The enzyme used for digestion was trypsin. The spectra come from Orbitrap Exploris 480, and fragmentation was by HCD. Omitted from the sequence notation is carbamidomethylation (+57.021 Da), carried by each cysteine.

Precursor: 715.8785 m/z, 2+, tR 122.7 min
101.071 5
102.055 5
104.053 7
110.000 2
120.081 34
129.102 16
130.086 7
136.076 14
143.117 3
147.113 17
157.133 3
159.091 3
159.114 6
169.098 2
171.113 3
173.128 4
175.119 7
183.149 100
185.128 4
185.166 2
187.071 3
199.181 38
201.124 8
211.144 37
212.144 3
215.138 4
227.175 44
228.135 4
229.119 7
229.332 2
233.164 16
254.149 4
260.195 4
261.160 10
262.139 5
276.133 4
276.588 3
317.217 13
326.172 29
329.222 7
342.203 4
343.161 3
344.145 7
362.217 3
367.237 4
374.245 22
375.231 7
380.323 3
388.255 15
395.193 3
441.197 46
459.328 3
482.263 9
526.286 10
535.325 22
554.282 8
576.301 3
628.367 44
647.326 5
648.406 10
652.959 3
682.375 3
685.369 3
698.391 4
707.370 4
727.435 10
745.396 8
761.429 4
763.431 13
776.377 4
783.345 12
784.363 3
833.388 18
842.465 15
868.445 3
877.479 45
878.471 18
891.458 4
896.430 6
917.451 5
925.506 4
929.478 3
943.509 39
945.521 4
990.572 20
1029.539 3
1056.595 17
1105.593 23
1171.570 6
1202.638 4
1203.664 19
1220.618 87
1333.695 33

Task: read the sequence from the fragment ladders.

Neutral precursor mass: 1429.742 Da, from m/z 715.8785 at charge 2+.

y-ion ladder, read starting at the C-terminus, from H2O plus a proton (19.018):
y1 147.113: +128.095 = K
y2 260.195: +113.082 = L/I
y3 317.217: +57.022 = G
y4 388.255: +71.038 = A
y5 535.325: +147.070 = F
y6 648.406: +113.081 = L/I
y7 763.431: +115.025 = D
y8 877.479: +114.048 = N
y9 990.572: +113.093 = L/I
y10 1105.593: +115.021 = D
y11 1220.618: +115.025 = D
y12 1333.695: +113.077 = L/I
How far from the last y ion to MH+? 97.05 = P

b-ion series, N-terminus onward, starting at 1.007 (a proton):
b2 211.144: +210.137 = a gap, perhaps L/I + P
b3 326.172: +115.028 = D
b4 441.197: +115.025 = D
b5 554.282: +113.085 = L/I
b7 783.345: +229.063 = a gap, perhaps D + N
b8 896.430: +113.085 = L/I
b(n) 1171.570: +275.140 = a gap, perhaps F + Q, or K + M(+15.99)
Last b ion to MH+ minus water: 241.17 = a gap, perhaps K + L/I

The matched peptide is PLDDINDIFAGLK, calculated mass 1429.745 Da. The steps do not tell L from I, so the letters chosen there are not shown by the ladders.

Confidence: almost certain
Assignments: 120.081: immonium F, 129.102: y1-H2O, 130.086: y1-NH3, 143.117: internal GL-CO, 147.113: y1, 171.113: internal GL, 183.149: a2, 201.124: internal LD-CO, 211.144: b2, 228.135: internal IN, 229.119: internal LD, 233.164: internal IF-CO, 260.195: y2, 261.160: internal IF, 276.133: internal FAG, 317.217: y3, 326.172: b3, 343.161: internal DIN, 344.145: internal LDD, 388.255: y4, 441.197: b4, 526.286: a5, 535.325: y5, 554.282: b5, 648.406: y6, 707.370: parent-NH3++, 763.431: y7, 783.345: b7, 868.445: a8, 877.479: y8, 896.430: b8, 990.572: y9, 1105.593: y10, 1171.570: b11, 1220.618: y11, 1333.695: y12